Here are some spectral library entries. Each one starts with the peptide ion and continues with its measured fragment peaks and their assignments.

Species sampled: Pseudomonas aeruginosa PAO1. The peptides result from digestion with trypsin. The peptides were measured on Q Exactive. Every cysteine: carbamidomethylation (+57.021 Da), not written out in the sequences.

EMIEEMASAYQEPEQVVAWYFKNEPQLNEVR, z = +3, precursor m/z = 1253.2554
m/z=259.091, i=17, id=EE internal; m/z=261.090, i=38, id=b2; m/z=274.187, i=12, id=y2; m/z=355.160, i=16, id=QEP internal; m/z=356.164, i=22, id=b3-H2O; m/z=372.176, i=22, id=IEE internal; m/z=374.174, i=17, id=b3; m/z=390.134, i=12, id=EEM internal; m/z=454.231, i=11, id=PEQV internal; m/z=485.208, i=14, id=b4-H2O
m/z=503.219, i=17, id=b4; m/z=514.232, i=10; m/z=614.247, i=20, id=b5-H2O; m/z=632.261, i=21, id=b5; m/z=703.288, i=10; m/z=745.291, i=10, id=b6-H2O; m/z=763.296, i=15, id=b6; m/z=772.316, i=10; m/z=834.339, i=13, id=b7; m/z=855.468, i=65, id=y7
m/z=897.456, i=10, id=y14^2; m/z=903.365, i=11, id=b8-H2O; m/z=973.469, i=9; m/z=974.409, i=11, id=b9-H2O; m/z=984.513, i=12, id=y8; m/z=1098.555, i=32, id=y9; m/z=1173.598, i=68, id=y19^2; m/z=1175.073, i=15; m/z=1226.649, i=19, id=y10; m/z=1228.647, i=15
m/z=1229.108, i=15, id=y20-H2O^2; m/z=1238.132, i=19, id=y20^2; m/z=1238.618, i=39; m/z=1293.643, i=17, id=y21-NH3^2; m/z=1294.627, i=15; m/z=1302.167, i=18; m/z=1302.656, i=40; m/z=1373.719, i=33, id=y11; m/z=1375.695, i=12; m/z=1377.709, i=10
m/z=1383.685, i=40, id=y22^2; m/z=1384.182, i=99, id=y22^2 M+1; m/z=1419.205, i=23, id=y23^2; m/z=1419.699, i=46, id=y23^2 M+1; m/z=1454.206, i=11, id=y24-NH3^2; m/z=1462.716, i=37, id=y24^2; m/z=1463.217, i=100, id=y24^2 M+1; m/z=1498.238, i=22, id=y25^2; m/z=1498.736, i=73, id=y25^2 M+1; m/z=1536.783, i=37, id=y12
m/z=1563.752, i=13, id=y26^2; m/z=1564.255, i=36, id=y26^2 M+1; m/z=1584.803, i=11; m/z=1628.774, i=26; m/z=1659.800, i=11; m/z=1693.299, i=19; m/z=1722.867, i=30, id=y13; m/z=1724.828, i=13; m/z=1793.902, i=32, id=y14; m/z=1794.892, i=40, id=y14 M+1
m/z=1892.967, i=24, id=y15; m/z=2346.196, i=11, id=y19; m/z=2347.214, i=19, id=y19 M+1; m/z=2348.168, i=11
P(correct): 99%

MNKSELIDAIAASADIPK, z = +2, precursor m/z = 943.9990
m/z=147.112, i=11, id=y1; m/z=226.118, i=12; m/z=226.154, i=16, id=y2-H2O; m/z=243.145, i=12, id=NK internal; m/z=244.165, i=100, id=y2; m/z=246.090, i=13, id=b2; m/z=330.165, i=6, id=SEL internal; m/z=356.173, i=4, id=b3-H2O; m/z=357.158, i=8, id=b3-NH3; m/z=357.248, i=16, id=y3
m/z=374.185, i=12, id=b3; m/z=416.174, i=9; m/z=443.199, i=7; m/z=458.260, i=5, id=KSEL internal; m/z=461.216, i=17, id=b4; m/z=472.275, i=7, id=y4; m/z=529.261, i=10; m/z=543.308, i=7, id=y5; m/z=571.348, i=5; m/z=572.236, i=7
m/z=590.260, i=17, id=b5; m/z=600.290, i=8; m/z=630.343, i=14, id=y6; m/z=675.347, i=7, id=a6; m/z=685.376, i=4; m/z=686.308, i=7; m/z=701.380, i=15, id=y7; m/z=703.343, i=23, id=b6; m/z=715.322, i=10; m/z=765.874, i=4, id=b15^2
m/z=772.418, i=38, id=y8; m/z=788.430, i=6, id=a7; m/z=799.400, i=5, id=b7-NH3; m/z=810.401, i=4; m/z=816.426, i=24, id=b7; m/z=821.453, i=16, id=y16^2; m/z=828.407, i=12; m/z=870.474, i=4; m/z=878.477, i=7, id=y17^2; m/z=884.470, i=4
m/z=885.503, i=18, id=y9; m/z=926.476, i=5; m/z=931.456, i=12, id=b8; m/z=934.979, i=5; m/z=935.484, i=8, id=p-NH3^2; m/z=941.498, i=9; m/z=956.538, i=23, id=y10; m/z=967.508, i=17; m/z=1002.490, i=15, id=b9; m/z=1053.523, i=6
m/z=1070.541, i=4; m/z=1071.565, i=56, id=y11; m/z=1115.577, i=14, id=b10; m/z=1184.651, i=43, id=y12; m/z=1186.605, i=9, id=b11; m/z=1257.640, i=7, id=b12; m/z=1297.732, i=29, id=y13; m/z=1344.676, i=4, id=b13; m/z=1398.758, i=6; m/z=1426.776, i=18, id=y14
m/z=1495.794, i=4, id=y15-H2O; m/z=1513.806, i=38, id=y15; m/z=1530.747, i=18, id=b15; m/z=1643.829, i=17, id=b16
P(correct): 99%